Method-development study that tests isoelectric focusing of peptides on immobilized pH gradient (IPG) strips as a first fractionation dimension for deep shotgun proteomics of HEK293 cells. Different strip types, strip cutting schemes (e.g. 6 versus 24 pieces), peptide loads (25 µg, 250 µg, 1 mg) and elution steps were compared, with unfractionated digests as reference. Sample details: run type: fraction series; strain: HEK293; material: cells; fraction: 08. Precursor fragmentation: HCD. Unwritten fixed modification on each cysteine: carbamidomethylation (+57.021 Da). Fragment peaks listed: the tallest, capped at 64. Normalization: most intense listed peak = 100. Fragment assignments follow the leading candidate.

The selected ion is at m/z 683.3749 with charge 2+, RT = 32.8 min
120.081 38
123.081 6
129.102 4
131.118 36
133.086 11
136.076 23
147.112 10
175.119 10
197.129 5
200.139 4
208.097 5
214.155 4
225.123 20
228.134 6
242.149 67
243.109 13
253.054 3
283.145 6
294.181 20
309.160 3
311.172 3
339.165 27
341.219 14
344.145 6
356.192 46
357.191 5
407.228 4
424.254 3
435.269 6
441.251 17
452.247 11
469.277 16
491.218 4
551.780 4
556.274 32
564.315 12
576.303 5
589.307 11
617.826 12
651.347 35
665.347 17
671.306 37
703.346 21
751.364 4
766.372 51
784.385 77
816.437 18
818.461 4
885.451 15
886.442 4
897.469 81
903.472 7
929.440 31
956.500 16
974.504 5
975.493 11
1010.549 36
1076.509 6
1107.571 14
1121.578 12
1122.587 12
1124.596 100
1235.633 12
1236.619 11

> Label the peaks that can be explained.
147.112 = y1 +K; 294.181 = y2 +F; 441.251 = y3 +F; 556.274 = y4 +D; 671.306 = y5 +D; 784.385 = y6 +L; 897.469 = y7 +L; 1010.549 = y8 +L; 1124.596 = y9 +N; 242.149 = b2 +LQ; 356.192 = b3 +N; 469.277 = b4 +L; 129.102 = y1-H2O; 766.372 = y6-H2O; 1107.571 = y9-NH3; 1235.633 = y10-NH3; 617.826 = y10-H2O++; 225.123 = b2-NH3; 339.165 = b3-NH3; 452.247 = b4-NH3; 214.155 = a2; 200.139 = int. NL-CO; 228.134 = int. NL; 243.109 = int. QN; 341.219 = int. NLL; 344.145 = int. LDD; 120.081 = imm F

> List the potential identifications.
LQNLLLDDFFK
Estimated confidence: confident, 99%

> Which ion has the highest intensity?
The peak at m/z 1124.596 is the ion y9, which here means the last 9 residues (NLLLDDFFK), charge 1+.

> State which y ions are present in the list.
y1, y2, y3, y4, y5, y6, y7, y8 and y9.

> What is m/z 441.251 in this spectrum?
The ion at m/z 441.251 is y3, corresponding to the last 3 residues (FFK), charge 1+.

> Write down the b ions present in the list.
b2, b3 and b4.